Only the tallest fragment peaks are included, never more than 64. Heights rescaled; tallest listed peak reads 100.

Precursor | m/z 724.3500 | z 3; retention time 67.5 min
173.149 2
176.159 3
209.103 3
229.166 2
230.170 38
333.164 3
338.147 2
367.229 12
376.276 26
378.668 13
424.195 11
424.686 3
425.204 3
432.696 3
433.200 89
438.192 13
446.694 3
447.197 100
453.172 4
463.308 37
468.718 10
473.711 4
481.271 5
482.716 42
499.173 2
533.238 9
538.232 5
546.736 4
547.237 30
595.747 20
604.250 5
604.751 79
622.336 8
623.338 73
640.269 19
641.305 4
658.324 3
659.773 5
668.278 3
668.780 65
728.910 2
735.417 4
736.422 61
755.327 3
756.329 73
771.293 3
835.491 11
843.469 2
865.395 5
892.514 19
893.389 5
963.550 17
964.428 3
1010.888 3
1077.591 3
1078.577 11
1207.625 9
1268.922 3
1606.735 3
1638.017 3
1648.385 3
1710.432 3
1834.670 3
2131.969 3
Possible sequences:
  (tmt)-HNC(cam)DHAEDAGVIC(cam)SK(tmt) (secure, 99%)
Mods: a TMT 6/10/11-plex tag on the N-terminus, carbamidomethylation on C3, carbamidomethylation on C13 and a TMT 6/10/11-plex tag on K15; Formula: C83[13C]8H145N25[15N]2O30S2; Monoisotopic mass: 2170.0301 Da; Error: -0.9 ppm; Explained intensity: 80%; Backbone bonds with an ion: 14 of 14; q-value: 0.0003; Protein: Scavenger receptor cysteine-rich type 1 protein M130 (CD163, Q86VB7); Species: Homo sapiens; Neutral mass: 2170.028 Da; Order taken from the database: none
Interpreted peaks:
173.149 2 unknown
176.159 3 unknown
209.103 3 internal-HA
229.166 2 unknown
230.170 38 intact tag
333.164 3 unknown
338.147 2 internal-HAE
367.229 12 b1
376.276 26 y1
378.668 13 b4²⁺
424.195 11 unknown
424.686 3 unknown
425.204 3 unknown
432.696 3 unknown
433.200 89 unknown
438.192 13 b5-H2O²⁺
446.694 3 unknown
447.197 100 b5²⁺
453.172 4 internal-DHAE
463.308 37 y2
468.718 10 unknown
473.711 4 b6-H2O²⁺
481.271 5 b2
482.716 42 b6²⁺
499.173 2 unknown
533.238 9 unknown
538.232 5 b7-H2O²⁺
546.736 4 unknown
547.237 30 b7²⁺
595.747 20 b8-H2O²⁺
604.250 5 unknown
604.751 79 b8²⁺
622.336 8 unknown
623.338 73 y3
640.269 19 b9²⁺
641.305 4 b3
658.324 3 unknown
659.773 5 b10-H2O²⁺
668.278 3 unknown
668.780 65 b10²⁺
728.910 2 unknown
735.417 4 unknown
736.422 61 y4
755.327 3 unknown
756.329 73 b4
771.293 3 unknown
835.491 11 y5
843.469 2 unknown
865.395 5 a5
892.514 19 y6
893.389 5 b5
963.550 17 y7
964.428 3 b6
1010.888 3 unknown
1077.591 3 unknown
1078.577 11 y8
1207.625 9 y9
1268.922 3 unknown
1606.735 3 unknown
1638.017 3 unknown
1648.385 3 unknown
1710.432 3 unknown
1834.670 3 unknown
2131.969 3 unknown

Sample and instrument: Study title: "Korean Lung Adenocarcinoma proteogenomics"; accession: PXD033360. The material is from Homo sapiens. Sample conditions: material: lung tissue; clinical group: never-smoker lung adenocarcinoma without EGFR or ALK alteration; extract: tryptic peptides, high-pH reversed-phase fraction, global proteome; fraction: 12. Proteolysis was carried out with trypsin. Measured on Q Exactive (HCD).